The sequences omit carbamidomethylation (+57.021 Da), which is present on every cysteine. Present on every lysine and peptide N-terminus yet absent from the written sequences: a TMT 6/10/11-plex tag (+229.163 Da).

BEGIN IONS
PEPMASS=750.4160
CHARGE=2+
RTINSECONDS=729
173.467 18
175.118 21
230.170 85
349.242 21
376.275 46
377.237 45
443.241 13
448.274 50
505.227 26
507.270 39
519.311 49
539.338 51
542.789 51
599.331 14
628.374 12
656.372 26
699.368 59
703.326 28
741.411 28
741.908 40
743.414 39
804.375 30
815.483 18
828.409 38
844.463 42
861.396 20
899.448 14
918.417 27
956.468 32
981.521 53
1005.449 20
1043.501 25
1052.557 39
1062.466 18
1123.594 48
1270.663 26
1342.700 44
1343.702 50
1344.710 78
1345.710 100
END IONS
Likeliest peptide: FAAHTGAQAIAGR 0.99
Precursor mass error: -2.2 ppm; Matched intensity: 48%; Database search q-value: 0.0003; From protein: Small ribosomal subunit protein uS2 (RPS0, G0RYF9); Protein's organism: Chaetomium thermophilum; Residues the ladder does not order: G6-A7, A11-G12
Fragment ions: 230.17 (intact tag) | 981.52 (y10) | 542.79 (b9(2+)) | 448.27 (b2) | 519.31 (b3) | 1123.59 (y12) | 377.24 (b1) | 844.46 (y9) | 741.91 (precursor-17(2+)) | 507.27 (b8(2+)) | 1052.56 (y11) | 743.41 (y8) | 741.41 (precursor-18(2+)) | 656.37 (b4) | 175.12 (y1) | 349.24 (a1) | 599.33 (b10(2+)) | 443.24 (b7(2+)) | 628.37 (a4)

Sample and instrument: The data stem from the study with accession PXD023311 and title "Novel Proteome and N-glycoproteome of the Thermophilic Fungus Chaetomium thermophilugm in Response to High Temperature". The biological material was derived from Thermochaetoides thermophila. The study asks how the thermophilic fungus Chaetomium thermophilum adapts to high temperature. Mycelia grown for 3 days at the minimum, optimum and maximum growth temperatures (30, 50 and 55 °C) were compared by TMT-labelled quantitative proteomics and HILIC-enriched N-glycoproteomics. Sample conditions: strain: CGMCC 3.17990; material: mycelium; medium: CCM medium; time: 3 days growth; temperature: 30, 50 and 55 °C mixed in one TMT set; fraction: 7. Proteins were digested with trypsin. Acquisition: HCD on Q Exactive Plus.